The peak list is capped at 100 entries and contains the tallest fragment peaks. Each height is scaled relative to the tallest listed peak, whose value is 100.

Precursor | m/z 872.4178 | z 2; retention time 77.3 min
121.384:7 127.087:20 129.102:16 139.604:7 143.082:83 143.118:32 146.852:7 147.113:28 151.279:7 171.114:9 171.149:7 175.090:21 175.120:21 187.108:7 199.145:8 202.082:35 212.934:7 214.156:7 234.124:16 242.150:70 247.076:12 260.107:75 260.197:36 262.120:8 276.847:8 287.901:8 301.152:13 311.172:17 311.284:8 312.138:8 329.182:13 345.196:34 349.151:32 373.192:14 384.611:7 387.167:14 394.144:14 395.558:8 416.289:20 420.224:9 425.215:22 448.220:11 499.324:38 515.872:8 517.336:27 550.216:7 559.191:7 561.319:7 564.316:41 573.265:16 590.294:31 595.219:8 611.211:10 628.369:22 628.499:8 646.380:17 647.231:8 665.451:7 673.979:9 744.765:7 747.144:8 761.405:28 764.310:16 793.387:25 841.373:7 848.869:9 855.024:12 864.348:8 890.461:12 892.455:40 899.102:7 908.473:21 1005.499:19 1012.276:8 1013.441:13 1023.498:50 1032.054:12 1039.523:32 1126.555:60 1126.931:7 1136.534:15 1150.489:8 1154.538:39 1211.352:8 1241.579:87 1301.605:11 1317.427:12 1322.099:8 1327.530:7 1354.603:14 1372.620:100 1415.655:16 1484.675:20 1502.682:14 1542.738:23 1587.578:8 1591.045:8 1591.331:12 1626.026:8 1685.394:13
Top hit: (+43.01)-VVSNFMDFDETGVLK
Assignment confidence: 0.99
PTMs: carbamylation on the N-terminus
Chemical formula: C77H118N18O26S
Precursor error: +1.4 ppm
Intensity explained: 41%
Backbone bonds with an ion: 13 of 14
Measured neutral mass: 1742.821 Da
Residues the ladder does not order: G12-V13
Fragment matches:
147.113,y1
260.197,y2
416.289,y4
517.336,y5
646.380,y6
761.405,y7
908.473,y8
1023.498,y9
1154.538,y10
1301.605,y11
1415.655,y12
1502.682,y13
143.082,b1
242.150,b2
329.182,b3
590.294,b5
129.102,y1-H2O
499.324,y5-H2O
628.369,y6-H2O
890.461,y8-H2O
1005.499,y9-H2O
1136.534,y10-H2O
1484.675,y13-H2O
311.172,b3-H2O
425.215,b4-H2O
573.265,b5-NH3
214.156,a2
301.152,int(VSN)
349.151,int(SNF)
394.144,int(FMD)
448.220,int(VSNF)

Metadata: The biological source of the sample is Homo sapiens. Digestion: trypsin. Peptide fragmentation: HCD.